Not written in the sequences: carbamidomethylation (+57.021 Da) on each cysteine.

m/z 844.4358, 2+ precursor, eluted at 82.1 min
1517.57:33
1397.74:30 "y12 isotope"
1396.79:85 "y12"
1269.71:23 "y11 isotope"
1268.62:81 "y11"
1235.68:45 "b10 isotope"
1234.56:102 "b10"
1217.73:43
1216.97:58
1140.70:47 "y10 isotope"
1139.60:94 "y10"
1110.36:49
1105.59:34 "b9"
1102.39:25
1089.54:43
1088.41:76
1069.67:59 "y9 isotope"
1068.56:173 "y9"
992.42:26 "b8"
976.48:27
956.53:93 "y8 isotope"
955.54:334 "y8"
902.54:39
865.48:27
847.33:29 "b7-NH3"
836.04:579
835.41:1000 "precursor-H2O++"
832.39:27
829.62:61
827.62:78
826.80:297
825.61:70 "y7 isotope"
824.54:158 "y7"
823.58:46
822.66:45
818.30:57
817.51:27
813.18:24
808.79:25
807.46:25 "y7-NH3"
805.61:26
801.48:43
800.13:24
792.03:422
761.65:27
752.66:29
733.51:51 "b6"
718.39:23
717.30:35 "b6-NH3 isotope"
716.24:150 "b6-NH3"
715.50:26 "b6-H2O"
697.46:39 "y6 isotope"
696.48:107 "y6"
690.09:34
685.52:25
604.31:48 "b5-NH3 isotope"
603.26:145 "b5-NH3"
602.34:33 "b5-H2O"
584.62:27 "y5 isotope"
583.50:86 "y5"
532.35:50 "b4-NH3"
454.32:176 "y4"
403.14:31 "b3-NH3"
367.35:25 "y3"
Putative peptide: QYQEALMQLESTLK[Label:13C(6)] (very strong)
Modified residues: a heavy SILAC label on K14
Error: -1.4 ppm
Explained intensity: 60%
Protein match: Cytochrome P450 20A1 (Cyp20a1, Q8BKE6)
Protein's organism: Mus musculus
Observed mass: 1686.857 Da
Order not shown by the fragments: Q1-Y2, T12-K14

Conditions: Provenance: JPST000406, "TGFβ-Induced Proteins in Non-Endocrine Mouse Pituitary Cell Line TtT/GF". The material is from Mus musculus. Sample conditions: strain: TtT/GF; material: cultured cells; silac mix: vehicle (light) and TGFβ (heavy); fraction: fraction 4. The protease here was trypsin. Measured on LTQ Orbitrap. Low-resolution MS/MS; allow 0.5 m/z on fragment masses.